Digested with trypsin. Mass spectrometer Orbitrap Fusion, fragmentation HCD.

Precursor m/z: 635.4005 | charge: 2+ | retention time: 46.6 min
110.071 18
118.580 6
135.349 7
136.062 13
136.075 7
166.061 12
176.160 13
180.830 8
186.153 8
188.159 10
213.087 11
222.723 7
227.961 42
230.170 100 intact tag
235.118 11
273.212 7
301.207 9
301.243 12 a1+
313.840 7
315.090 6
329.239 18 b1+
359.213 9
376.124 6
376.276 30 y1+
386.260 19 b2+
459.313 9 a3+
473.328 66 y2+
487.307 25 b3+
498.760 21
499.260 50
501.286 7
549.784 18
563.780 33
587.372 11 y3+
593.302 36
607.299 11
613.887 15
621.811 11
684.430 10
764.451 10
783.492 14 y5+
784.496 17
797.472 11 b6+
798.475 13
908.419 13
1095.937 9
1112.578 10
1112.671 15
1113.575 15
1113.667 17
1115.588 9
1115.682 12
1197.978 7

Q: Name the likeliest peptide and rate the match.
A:
* (tmt)-VGTPVNPK(tmt) 99%